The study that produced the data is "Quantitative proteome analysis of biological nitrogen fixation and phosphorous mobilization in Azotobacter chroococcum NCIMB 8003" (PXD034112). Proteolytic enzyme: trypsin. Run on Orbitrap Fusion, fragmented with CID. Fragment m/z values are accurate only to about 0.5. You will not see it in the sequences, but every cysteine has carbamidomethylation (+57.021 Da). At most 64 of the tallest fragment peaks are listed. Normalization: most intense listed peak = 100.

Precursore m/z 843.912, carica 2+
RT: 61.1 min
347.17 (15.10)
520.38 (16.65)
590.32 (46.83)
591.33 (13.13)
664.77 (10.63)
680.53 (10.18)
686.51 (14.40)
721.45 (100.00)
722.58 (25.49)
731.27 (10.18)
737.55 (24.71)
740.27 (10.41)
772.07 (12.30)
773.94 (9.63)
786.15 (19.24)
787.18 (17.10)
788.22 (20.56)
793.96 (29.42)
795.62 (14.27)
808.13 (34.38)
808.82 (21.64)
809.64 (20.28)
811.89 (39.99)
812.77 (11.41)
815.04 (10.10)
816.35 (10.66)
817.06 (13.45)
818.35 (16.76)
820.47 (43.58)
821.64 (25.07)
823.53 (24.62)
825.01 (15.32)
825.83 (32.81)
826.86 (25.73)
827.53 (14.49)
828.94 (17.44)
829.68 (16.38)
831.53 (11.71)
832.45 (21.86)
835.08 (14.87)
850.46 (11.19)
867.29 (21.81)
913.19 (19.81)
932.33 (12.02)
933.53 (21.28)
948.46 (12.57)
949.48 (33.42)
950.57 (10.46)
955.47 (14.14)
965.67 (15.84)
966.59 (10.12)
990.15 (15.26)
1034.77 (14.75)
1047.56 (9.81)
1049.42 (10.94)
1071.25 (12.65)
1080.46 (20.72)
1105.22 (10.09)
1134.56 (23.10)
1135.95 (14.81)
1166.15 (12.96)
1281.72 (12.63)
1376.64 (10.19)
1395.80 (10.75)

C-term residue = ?
Arginine (R)

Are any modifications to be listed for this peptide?
Yes, the peptide carries oxidation on M2.

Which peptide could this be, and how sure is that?
1. GM[+15.9949]SNFSNLVMGSVATR (almost certain)

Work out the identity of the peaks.
347.17 -> y3, 590.32 -> y6, 721.45 -> y7, 820.47 -> y8, 933.53 -> y9, 1047.56 -> y10, 1134.56 -> y11, 1281.72 -> y12, 1395.80 -> y13, 867.29 -> b8, 948.46 -> b9-H2O, 949.48 -> b9-NH3, 1080.46 -> b10-NH3, 835.08 -> precursor-H2O++, 591.33 -> y6 iso1, 722.58 -> y7 iso1, 821.64 -> y8 iso1, 950.57 -> b9-NH3 iso1